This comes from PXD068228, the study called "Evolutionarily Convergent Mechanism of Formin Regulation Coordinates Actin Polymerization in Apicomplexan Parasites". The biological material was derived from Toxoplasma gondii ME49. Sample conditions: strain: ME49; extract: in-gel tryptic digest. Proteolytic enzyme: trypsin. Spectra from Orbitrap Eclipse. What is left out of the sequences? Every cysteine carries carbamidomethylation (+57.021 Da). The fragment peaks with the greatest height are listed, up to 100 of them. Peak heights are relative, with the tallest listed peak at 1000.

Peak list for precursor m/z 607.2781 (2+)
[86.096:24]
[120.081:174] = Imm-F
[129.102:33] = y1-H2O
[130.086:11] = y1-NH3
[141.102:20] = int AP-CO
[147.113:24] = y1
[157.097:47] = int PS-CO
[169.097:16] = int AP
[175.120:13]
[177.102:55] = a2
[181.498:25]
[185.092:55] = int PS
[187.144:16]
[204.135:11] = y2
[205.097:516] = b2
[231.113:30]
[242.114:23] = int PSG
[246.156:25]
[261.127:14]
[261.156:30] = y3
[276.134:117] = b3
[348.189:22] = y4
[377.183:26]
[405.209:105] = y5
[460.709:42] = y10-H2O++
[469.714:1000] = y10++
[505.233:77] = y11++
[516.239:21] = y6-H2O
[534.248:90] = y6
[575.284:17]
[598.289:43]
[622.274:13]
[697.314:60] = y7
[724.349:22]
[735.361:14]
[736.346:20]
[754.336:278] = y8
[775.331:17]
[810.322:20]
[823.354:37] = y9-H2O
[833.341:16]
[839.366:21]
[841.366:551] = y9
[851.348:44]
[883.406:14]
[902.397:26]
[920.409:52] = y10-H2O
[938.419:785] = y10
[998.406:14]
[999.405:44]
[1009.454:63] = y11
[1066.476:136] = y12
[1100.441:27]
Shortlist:
1. FGAPSGYEGSGGK (0.99)
Modified residues: none | Elemental formula: C53H76N14O19 | Precursor mass error: +0.4 ppm | Intensity explained: 89% | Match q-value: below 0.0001 | From protein: Helicase associated domain (Ha2) protein (TGME49_318440, A0A125YMN8) | Organism: Toxoplasma gondii | Observed mass: 1212.542 Da